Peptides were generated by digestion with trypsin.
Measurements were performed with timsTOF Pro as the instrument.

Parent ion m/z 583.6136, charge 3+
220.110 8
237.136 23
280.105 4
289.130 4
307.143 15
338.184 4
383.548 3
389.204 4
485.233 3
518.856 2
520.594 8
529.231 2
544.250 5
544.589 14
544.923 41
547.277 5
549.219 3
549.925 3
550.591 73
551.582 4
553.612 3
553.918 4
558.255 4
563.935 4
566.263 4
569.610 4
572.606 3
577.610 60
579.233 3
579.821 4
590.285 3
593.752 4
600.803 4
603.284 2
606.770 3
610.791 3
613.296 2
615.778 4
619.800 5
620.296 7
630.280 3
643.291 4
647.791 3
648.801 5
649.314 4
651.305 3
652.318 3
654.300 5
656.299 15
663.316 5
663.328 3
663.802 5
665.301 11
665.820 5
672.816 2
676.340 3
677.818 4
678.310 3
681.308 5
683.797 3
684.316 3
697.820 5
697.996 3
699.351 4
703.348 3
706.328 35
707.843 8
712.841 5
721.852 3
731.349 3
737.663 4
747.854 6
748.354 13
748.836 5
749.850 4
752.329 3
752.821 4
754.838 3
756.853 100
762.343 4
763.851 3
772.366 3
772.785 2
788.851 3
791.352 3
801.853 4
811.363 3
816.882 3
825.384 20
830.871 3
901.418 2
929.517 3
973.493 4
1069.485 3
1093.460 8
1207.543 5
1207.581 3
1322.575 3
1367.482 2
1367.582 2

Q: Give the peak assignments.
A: b2+ 237.136; y2+ 307.143; b3+ 338.184; b7++ 389.204; y13+++ 550.591; parent-H2O+++ 577.610; y9++ 613.296; b11-H2O++ 656.299; b6-NH3+ 663.316; b11++ 665.301; y10++ 677.818; y5+ 681.308; y11-NH3++ 697.820; y11++ 706.328; b12-H2O++ 712.841; b12++ 721.852; y12-H2O++ 747.854; y12++ 756.853; y6-H2O+ 791.352; y13++ 825.384; y8+ 1069.485; y9-H2O+ 1207.581

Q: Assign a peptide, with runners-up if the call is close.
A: VHTGERPYQC[Carbamidomethyl]TIC[Carbamidomethyl]K (very high)